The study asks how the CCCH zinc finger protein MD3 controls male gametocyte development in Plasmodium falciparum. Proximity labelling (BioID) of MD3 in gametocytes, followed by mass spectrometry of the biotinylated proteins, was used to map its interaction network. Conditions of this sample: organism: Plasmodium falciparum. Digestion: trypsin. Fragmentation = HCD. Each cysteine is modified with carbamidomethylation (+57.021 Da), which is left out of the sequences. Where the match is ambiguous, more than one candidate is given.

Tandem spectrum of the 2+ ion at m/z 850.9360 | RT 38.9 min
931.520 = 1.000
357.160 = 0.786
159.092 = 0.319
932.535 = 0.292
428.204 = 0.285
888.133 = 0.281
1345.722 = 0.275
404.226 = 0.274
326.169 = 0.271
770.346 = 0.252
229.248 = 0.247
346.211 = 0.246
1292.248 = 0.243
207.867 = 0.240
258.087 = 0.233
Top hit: CPVAENVPIDFLAQK
Confidence in the match: 0.90
Could also be: none close
Chemical formula: C76H121N19O23S
Theoretical neutral mass: 1699.8603 Da
Mass error: -1.7 ppm
Share of listed intensity explained: 59%
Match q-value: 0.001
Neutral mass: 1699.857 Da
Residues whose order the peaks leave open: C1-P2, E5-V7, P8-L12, A13-K15
Fragment ions:
ion	m/z
y3+ +AQK	346.21
y8+	931.52
b2+ +CP	258.09
b3+ +V	357.16
b4+ +A	428.20
b7+ +ENV	770.35
internal PID	326.17